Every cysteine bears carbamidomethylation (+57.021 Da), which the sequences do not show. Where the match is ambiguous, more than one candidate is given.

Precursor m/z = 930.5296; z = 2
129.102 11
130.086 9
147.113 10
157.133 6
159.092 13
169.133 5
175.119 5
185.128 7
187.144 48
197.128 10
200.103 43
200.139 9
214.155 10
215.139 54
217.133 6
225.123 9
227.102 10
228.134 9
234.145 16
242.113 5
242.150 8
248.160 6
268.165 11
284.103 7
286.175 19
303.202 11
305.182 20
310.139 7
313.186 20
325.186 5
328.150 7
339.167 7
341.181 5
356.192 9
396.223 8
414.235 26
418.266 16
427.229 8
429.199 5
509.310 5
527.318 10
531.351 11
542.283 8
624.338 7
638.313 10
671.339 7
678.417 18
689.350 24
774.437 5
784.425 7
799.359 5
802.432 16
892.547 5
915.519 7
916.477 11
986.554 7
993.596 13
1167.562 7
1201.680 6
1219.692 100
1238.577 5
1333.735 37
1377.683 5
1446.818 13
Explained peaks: 147.113 y1 +K | 234.145 y2 +S | 305.182 y3 +A | 418.266 y4 +I | 531.351 y5 +I | 678.417 y6 +F | 892.547 y8 +TL | 993.596 y9 +T | 1219.692 y11 +PE | 1333.735 y12 +N | 1446.818 y13 +L | 215.139 b2 +TL | 286.175 b3 +A | 414.235 b4 +Q | 527.318 b5 +L | 129.102 y1-H2O | 130.086 y1-NH3 | 1201.680 y11-H2O | 197.128 b2-H2O | 268.165 b3-H2O | 396.223 b4-H2O | 509.310 b5-H2O | 624.338 b6-NH3 | 187.144 a2 | 157.133 internal LA-CO | 185.128 internal LA | 200.103 internal AQ | 200.139 internal LN-CO | 214.155 internal QL-CO | 227.102 internal PE | 228.134 internal LN | 242.150 internal QL | 310.139 internal PET-H2O | 313.186 internal LAQ | 325.186 internal LNP | 328.150 internal PET | 356.192 internal QLN | 427.229 internal AQLN | 429.199 internal PETT | 542.283 internal PETTL | 689.350 internal PETTLF
Proposed peptide: TLAQLNPETTLFIIASK, very high
Mods: none; Chemical formula: C85H142N20O26; Mass error: +2.3 ppm; Matched intensity: 80%; Cleavages seen: 13 of 16; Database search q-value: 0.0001; Protein: Glucose-6-phosphate isomerase (GPI, A0A671TJT3); Position in protein: 218-234; Observed mass: 1859.045 Da; Order not fixed by the main ion series: T1-L2, P7-E8, T10-L11

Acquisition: Sample origin: Sparus aurata. Sample details: material: skin mucus; treatment: hypoxia. Proteolytic enzyme: trypsin. Spectrometer: Q Exactive.